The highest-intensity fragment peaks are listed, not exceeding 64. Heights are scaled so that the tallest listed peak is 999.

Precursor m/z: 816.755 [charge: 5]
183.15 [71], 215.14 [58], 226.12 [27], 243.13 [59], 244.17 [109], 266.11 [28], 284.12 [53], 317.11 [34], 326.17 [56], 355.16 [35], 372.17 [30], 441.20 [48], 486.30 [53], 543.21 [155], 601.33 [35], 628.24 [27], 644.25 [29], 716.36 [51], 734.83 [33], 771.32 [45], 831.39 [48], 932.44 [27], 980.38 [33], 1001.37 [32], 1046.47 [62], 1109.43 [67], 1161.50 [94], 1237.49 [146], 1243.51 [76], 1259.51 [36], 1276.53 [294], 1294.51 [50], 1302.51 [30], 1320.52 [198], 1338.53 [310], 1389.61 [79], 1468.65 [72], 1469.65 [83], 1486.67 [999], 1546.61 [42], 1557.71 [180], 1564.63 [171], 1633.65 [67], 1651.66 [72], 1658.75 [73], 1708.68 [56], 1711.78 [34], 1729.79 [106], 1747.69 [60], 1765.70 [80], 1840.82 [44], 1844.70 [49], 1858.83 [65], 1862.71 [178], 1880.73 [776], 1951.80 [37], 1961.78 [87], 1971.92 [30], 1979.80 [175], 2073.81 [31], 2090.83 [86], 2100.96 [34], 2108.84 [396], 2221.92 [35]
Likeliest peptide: GN[Deamidated]GSSSHGSAHEQTPESNDVEIEATAPIDDNTDDDNKPK (confidence 95%)
Modifications: deamidation on N2
Elemental formula: C163H251N49O74
Calculated monoisotopic mass: 4078.7384 Da
Explained intensity: 91%
Cleavages seen: 27 of 38
Protein match: ARF guanine-nucleotide exchange factor 2 (GEA2, P39993)
Protein positions: 1414-1452
Taxon: Saccharomyces cerevisiae
Precursor neutral mass: 4078.739 Da
Order not fixed by the main ion series: G1-S4, S5-H7, G8-H11, P15-E16, N36-K37, P38-K39
Fragment matches: y2 (244.17), y4 (486.30), y5 (601.33), y6 (716.36), y7 (831.39), y8 (932.44), y9 (1046.47), y10 (1161.50), y11 (1276.53), y12 (1389.61), y13 (1486.67), y14 (1557.71), y15 (1658.75), y16 (1729.79), y17 (1858.83), y18 (1971.92), y19 (2100.96), b4 (317.11), b7 (628.24), b11 (980.38), b12 (1109.43), b13 (1237.49), b14 (1338.53), b16 (1564.63), b17 (1651.66), b18 (1765.70), b19 (1880.73), b20 (1979.80), b21 (2108.84), b22 (2221.92), y11-NH3 (1259.51), y13-H2O (1468.65), y13-NH3 (1469.65), y13-H2O^2+ (734.83), y16-H2O (1711.78), y17-H2O (1840.82), b14-H2O (1320.52), b16-H2O (1546.61), b17-H2O (1633.65), b18-H2O (1747.69), b19-H2O (1862.71), b20-H2O (1961.78), b21-H2O (2090.83), a20 (1951.80), int. EI-CO (215.14), int. EI (243.13), int. PID (326.17), int. EIE (372.17), int. PIDD (441.20), int. PESND (543.21)

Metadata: The sample analysed here came from Saccharomyces cerevisiae. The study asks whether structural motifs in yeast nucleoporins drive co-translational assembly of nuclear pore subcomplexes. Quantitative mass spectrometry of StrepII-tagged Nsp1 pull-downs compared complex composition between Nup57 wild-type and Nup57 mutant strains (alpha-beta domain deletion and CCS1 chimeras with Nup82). Experimental condition: material: affinity pull-down eluate. Peptides were generated by digestion with trypsin. The instrument in this experiment was Orbitrap Fusion Lumos. Fragment m/z values are singly charged equivalents where a charge could be assigned, and as recorded otherwise.